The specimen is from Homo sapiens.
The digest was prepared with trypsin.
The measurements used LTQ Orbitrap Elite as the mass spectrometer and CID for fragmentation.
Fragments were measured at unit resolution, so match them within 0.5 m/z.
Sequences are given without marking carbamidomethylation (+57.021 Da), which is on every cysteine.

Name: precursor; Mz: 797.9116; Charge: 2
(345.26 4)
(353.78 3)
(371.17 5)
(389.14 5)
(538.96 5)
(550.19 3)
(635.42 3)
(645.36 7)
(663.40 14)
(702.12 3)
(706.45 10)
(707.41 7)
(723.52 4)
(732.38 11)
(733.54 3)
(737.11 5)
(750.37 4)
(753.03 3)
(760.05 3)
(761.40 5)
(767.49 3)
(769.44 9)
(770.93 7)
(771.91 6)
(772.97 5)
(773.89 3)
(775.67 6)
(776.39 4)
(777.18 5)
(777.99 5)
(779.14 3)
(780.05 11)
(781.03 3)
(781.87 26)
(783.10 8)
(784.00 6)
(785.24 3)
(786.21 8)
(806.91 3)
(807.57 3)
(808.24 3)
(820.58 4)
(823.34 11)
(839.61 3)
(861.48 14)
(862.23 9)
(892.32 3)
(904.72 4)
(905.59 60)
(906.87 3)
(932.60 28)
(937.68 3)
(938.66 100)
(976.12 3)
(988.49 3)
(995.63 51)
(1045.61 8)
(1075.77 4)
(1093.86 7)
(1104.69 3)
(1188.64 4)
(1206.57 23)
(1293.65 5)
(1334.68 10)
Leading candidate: MAVTFIGNSTAIQEL
Match confidence: 0.99
Modifications: none; Chemical formula: C70H115N17O23S; Precursor mass error: +0.9 ppm; Explained intensity: 20%; Cleavages seen: 6 of 14; Organism: Homo sapiens; Measured neutral mass: 1593.809 Da; Peptide ends: one end was not made by the enzyme
Peak assignments:
mz,ion
371.17,y3-18
389.14,y3
550.19,b5
635.42,a6
645.36,b6-18
663.40,b6
761.40,y7
932.60,y9
1045.61,y10
1188.64,b12-18
1206.57,b12
1293.65,y12
1334.68,b13